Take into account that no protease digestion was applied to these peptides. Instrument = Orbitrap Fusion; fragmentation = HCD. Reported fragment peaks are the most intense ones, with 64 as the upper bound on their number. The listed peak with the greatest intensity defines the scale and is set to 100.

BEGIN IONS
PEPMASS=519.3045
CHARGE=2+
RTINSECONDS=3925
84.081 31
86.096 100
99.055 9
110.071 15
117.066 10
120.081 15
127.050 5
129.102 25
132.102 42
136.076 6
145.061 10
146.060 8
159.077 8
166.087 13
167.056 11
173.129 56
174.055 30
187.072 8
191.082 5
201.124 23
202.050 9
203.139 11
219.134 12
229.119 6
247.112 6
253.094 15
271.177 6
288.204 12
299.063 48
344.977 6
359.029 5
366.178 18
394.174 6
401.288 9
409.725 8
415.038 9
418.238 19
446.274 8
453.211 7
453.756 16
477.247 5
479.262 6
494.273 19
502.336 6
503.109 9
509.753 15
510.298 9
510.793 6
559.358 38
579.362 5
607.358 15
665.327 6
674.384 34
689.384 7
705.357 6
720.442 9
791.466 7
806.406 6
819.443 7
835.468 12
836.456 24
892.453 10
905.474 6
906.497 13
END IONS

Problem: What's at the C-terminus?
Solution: Leucine or isoleucine, L/I.

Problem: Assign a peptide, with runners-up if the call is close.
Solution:
1. KIDHILDAL: 99%

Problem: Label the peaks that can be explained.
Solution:
  84.081 immonium K-NH3
  86.096 immonium L/I
  110.071 immonium H
  132.102 y1
  203.139 y2
  366.178 int IDH
  409.725 b7-NH3(2+)
  418.238 b7(2+)
  453.756 b8(2+)
  477.247 b4-NH3
  479.262 int IDHI
  494.273 b4
  510.298 precursor-H2O(2+)
  510.793 precursor-NH3(2+)
  579.362 a5
  607.358 b5
  720.442 b6
  835.468 b7

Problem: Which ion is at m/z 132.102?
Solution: m/z 132.102 is labelled y1, which refers to the last residue (L), charge 1+.